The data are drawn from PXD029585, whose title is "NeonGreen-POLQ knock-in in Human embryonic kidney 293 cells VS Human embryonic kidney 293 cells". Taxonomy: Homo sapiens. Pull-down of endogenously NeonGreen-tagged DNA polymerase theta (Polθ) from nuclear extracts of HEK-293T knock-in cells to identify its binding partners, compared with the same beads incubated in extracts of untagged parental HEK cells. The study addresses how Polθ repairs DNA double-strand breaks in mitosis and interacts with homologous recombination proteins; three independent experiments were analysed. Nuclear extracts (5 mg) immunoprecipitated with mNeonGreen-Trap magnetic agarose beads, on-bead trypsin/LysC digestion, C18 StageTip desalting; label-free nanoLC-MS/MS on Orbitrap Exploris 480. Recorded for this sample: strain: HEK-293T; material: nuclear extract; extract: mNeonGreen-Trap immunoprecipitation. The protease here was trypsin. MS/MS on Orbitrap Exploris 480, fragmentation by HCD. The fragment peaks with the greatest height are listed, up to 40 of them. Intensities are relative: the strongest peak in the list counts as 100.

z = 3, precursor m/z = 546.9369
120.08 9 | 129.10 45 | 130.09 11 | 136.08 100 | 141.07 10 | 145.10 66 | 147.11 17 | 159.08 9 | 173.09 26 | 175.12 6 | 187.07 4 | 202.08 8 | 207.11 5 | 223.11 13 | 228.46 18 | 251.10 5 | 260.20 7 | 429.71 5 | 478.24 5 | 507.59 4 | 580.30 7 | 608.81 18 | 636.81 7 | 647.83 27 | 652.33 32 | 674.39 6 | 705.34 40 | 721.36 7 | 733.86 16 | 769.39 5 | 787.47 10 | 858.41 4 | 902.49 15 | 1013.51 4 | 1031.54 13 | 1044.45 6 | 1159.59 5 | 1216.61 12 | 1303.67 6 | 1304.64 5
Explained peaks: 136.08 [Y immonium]; 145.10 [a2]; 129.10 [y1-H2O]; 652.33 [y12++]; 173.09 [b2]; 608.81 [y11++]; 147.11 [y1]; 733.86 [y13++]; 902.49 [y7]; 223.11 [int YS-CO]; 1031.54 [y8]; 1216.61 [y11]; 130.09 [y1-NH3]; 787.47 [y6]; 202.08 [int SGG]; 260.20 [y2]; 580.30 [y10++]; 674.39 [y5]; 251.10 [int YS]; 1159.59 [y10]
Possible sequences:
#1 TAYSGGAEDLERELK (99%)
Molecular formula: C69H111N19O27 | Calculated monoisotopic mass: 1637.7897 Da | Explained intensity: 70% | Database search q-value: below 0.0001 | Protein: RNA-binding motif protein, X-linked 2 (RBMX2, Q9Y388) | Species: Homo sapiens | Measured neutral mass: 1637.789 Da | Order taken from the database: T1-A2, G6-A7, E11-E13